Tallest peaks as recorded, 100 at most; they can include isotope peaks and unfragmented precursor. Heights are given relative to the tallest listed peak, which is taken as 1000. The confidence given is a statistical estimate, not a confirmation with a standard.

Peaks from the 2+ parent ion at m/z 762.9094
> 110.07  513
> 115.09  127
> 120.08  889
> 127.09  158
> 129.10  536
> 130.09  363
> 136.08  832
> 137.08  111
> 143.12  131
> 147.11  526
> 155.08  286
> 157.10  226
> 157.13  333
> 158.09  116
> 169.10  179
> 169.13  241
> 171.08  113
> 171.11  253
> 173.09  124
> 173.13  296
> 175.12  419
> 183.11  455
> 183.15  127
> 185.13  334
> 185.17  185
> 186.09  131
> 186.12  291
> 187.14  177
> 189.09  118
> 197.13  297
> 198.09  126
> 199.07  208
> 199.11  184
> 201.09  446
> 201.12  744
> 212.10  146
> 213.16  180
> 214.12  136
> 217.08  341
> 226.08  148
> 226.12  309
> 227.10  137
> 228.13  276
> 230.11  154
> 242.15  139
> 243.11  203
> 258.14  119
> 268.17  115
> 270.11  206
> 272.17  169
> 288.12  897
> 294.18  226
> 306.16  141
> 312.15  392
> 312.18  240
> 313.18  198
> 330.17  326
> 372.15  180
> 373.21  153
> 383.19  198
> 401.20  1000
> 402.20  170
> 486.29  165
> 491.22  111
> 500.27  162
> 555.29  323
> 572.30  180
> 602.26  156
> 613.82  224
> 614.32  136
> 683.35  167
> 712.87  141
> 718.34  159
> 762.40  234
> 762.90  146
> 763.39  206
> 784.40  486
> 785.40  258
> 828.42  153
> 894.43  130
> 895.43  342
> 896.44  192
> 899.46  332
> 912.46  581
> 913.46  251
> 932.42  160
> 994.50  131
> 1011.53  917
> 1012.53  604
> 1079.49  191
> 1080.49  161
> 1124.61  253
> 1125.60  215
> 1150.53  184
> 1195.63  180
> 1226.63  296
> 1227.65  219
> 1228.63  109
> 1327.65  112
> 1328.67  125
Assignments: 147.11 [y1] | 294.18 [y2] | 555.29 [y4] | 683.35 [y5] | 784.40 [y6] | 912.46 [y7] | 1011.53 [y8] | 1124.61 [y9] | 201.12 [b2] | 330.17 [b3] | 401.20 [b4] | 129.10 [y1-H2O] | 130.09 [y1-NH3] | 895.43 [y7-NH3] | 994.50 [y8-NH3] | 183.11 [b2-H2O] | 383.19 [b4-H2O] | 173.13 [a2] | 373.21 [a4] | 270.11 [SEA-H2O internal] | 288.12 [SEA internal] | 491.22 [TQNF internal] | 120.08 [Imm-F] | 402.20 [b4 M+1] | 785.40 [y6 M+1] | 896.44 [y7-NH3 M+1] | 913.46 [y7 M+1] | 1012.53 [y8 M+1] | 1125.60 [y9 M+1]
Candidates:
1. LSEAIVQTQNFFK (99%)
PTMs: none
Formula: C70H109N17O21
Calculated mass: 1523.7984 Da
Precursor error: +3.8 ppm
Explained intensity: 44%
Bond coverage: 10 of 12
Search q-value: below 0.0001
Neutral mass: 1523.804 Da
Stretches of unproven order: L1-S2, N10-F11

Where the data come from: Digestion was done with trypsin. Fragmentation: HCD.